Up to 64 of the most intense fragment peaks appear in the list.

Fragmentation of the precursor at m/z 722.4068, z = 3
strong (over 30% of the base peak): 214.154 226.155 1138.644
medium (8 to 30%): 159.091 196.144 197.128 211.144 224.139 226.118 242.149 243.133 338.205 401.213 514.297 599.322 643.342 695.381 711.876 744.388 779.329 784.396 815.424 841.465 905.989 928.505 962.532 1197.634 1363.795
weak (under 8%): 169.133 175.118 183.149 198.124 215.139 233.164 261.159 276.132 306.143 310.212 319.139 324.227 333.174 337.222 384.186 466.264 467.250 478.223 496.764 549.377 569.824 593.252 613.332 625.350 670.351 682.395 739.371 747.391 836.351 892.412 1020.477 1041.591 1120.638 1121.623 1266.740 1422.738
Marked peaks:
y1	175.118
internal PL-CO	183.149
internal PL	211.144
a2	214.154
internal IE-CO	215.139
b2-H2O	224.139
internal PK	226.155
b2	242.149
internal IE	243.133
internal FGN	319.139
internal PLL	324.227
b3-H2O	337.222
b3-NH3	338.205
y3-NH3	384.186
y3	401.213
b4-H2O	466.264
b4-NH3	467.250
y4	514.297
internal PKPLL	549.377
y10++	569.824
b5-H2O	613.332
internal PLLATE	625.350
y5	643.342
b6-H2O	670.351
y12++	682.395
y6	744.388
b7-H2O	784.396
y7	815.424
y15++	841.465
y16++	905.989
y8	928.505
y17++	962.532
y9	1041.591
y10-H2O	1120.638
y10-NH3	1121.623
y10	1138.644
y11	1266.740
y12	1363.795
Putative peptide: QIIEFGNPKPLLATEIPER (99%)
Modifications: none; Precursor error: +4.3 ppm; Explained intensity: 70%; Bond coverage: 14 of 18; Protein match: Universal stress protein (IGS65_009305, A0AAX1K329); Protein positions: 85-103; Precursor neutral mass: 2164.199 Da; Residues whose order the peaks leave open: Q1-I2, F5-N7, P17-E18
Further peaks fit a co-eluting peptide: FQSEWTGLAIFLAPQPNYKPHKGEK [z=4] - b2 276.132, y3 333.174, y6 695.381, b6 779.329, b7 836.351, b9 1020.477, y10 1197.634, y12 1422.738

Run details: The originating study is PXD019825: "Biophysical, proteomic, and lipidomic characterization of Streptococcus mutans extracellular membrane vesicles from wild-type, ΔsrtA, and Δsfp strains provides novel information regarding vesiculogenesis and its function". The sample was taken from Streptococcus mutans serotype C. Experimental condition: material: cytoplasmic membrane; medium: Terleckyj defined medium; genotype: wild type. Digestion was done with trypsin. Spectra from Q Exactive HF.